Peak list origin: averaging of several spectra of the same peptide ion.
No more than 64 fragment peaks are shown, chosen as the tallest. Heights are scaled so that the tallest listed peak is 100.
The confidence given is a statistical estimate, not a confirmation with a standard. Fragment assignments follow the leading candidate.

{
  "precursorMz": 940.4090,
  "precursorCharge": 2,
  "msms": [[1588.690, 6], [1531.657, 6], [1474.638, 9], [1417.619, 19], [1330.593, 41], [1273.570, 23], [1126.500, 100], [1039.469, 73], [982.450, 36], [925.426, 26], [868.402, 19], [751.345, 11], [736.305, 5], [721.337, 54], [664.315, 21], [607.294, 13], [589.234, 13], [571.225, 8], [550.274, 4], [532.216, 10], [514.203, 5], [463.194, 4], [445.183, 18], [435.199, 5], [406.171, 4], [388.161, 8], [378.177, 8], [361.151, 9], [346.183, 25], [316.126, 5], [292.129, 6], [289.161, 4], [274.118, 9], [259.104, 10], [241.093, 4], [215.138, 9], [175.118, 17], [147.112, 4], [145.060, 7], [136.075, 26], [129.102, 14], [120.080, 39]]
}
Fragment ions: 1126.50 y14+; 1039.47 y13+; 721.34 y9+; 120.08 immonium F; 982.45 y12+; 925.43 y11+; 346.18 y4+; 664.32 y8+; 1417.62 y17+; 868.40 y10+; 445.18 b6-H2O+; 175.12 y1+; 607.29 y7+; 589.23 b8-H2O+; 532.22 b7-H2O+; 259.10 internal GGGS; 1474.64 y18+; 274.12 b3-H2O+; 388.16 b5-H2O+; 378.18 a5+; 145.06 b2+; 292.13 b3+; 1531.66 y19+; 1588.69 y20+; 736.31 b9-H2O+; 435.20 a6+; 406.17 b5+; 550.27 y6+; 463.19 b6+; 289.16 y3+
Proposed sequence: SGFGGGSGFSGGGFGGGGFGGGR
Reliability: high
PTMs: none; Theoretical neutral mass: 1878.8034 Da

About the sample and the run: organism=Homo sapiens. Method used for fragmentation: HCD.